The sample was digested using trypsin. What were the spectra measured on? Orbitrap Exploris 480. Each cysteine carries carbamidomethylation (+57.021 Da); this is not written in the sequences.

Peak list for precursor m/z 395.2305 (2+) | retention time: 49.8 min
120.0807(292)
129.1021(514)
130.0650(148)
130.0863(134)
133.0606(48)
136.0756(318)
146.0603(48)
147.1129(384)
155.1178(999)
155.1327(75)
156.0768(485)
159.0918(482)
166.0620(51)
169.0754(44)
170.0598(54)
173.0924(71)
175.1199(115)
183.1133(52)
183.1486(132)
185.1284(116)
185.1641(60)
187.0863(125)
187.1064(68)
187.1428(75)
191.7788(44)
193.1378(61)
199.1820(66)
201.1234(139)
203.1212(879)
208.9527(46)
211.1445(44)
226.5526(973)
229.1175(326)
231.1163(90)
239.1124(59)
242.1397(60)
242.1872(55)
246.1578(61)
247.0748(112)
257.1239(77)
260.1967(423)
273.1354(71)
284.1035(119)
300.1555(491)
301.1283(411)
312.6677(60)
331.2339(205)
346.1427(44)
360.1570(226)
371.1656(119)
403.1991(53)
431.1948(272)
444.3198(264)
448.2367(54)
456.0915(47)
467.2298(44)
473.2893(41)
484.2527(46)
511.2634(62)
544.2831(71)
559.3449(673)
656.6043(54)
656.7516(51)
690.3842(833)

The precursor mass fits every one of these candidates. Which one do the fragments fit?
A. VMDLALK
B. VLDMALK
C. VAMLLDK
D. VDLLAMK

A

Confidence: 99%
Interpreted peaks: y1-H2O (129.10), y1-NH3 (130.09), y1 (147.11), a2 (203.12), b2 (231.12), y2-H2O (242.19), y2 (260.20), int(DLA) (300.16), y3 (331.23), b3 (346.14), int(MDL) (360.16), int(MDLA) (431.19), y4 (444.32), y5 (559.34), y6 (690.38)